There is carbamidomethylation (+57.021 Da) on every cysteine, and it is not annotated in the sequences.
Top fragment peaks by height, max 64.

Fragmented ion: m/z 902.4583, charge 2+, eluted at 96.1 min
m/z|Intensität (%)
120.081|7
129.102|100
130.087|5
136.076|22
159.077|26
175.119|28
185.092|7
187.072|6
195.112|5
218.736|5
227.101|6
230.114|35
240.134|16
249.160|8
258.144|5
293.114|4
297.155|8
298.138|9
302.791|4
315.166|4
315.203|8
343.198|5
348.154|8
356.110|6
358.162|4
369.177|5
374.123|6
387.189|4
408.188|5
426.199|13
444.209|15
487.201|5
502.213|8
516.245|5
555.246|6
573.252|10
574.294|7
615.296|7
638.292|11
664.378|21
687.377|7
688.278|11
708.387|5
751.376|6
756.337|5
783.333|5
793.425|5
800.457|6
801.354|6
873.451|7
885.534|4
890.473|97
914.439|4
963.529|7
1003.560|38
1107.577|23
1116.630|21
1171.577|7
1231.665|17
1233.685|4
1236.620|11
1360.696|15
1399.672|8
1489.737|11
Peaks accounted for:
mz,ion
120.08,immonium F
159.08,a2
175.12,y1
187.07,b2
227.10,internal PE
240.13,internal EK-H2O
258.14,internal EK
297.16,b3-H2O
298.14,b3-NH3
315.17,b3
348.15,internal EAF
358.16,internal EDI
369.18,internal EKE-H2O
387.19,internal EKE
426.20,b4-H2O
444.21,b4
487.20,internal EEDI
502.21,internal KEED
516.25,internal PEAFA
555.25,b5-H2O
573.25,b5
664.38,y6
688.28,b6
793.43,y7
801.35,b7
873.45,y8-NH3
890.47,y8
914.44,b8
1003.56,y9
1116.63,y10
1231.67,y11
1360.70,y12
1489.74,y13
Putative IDs: {"GEKEEDILPEAFATVR": "99%"}
Elemental formula: C79H126N20O28; Precursor error: -1.7 ppm; Intensity explained: 56%; Bonds covered: 10 of 15; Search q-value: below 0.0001; Protein: Protein translocase subunit SecA (secA, B4F102); Location: 57-72; Organism: Proteus mirabilis; Measured neutral mass: 1802.902 Da; Stretches of unproven order: G1-E2, A11-V15

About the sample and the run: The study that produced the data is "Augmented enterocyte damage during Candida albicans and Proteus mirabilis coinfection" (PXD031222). Organisms in this study: Candida albicans and Proteus mirabilis HI4320. Sample details: strain: HI4320; medium: KBM cell culture medium; treatment: none (unconditioned medium); time: 5 h. Peptides were generated by digestion with trypsin. Instrument: Q Exactive HF.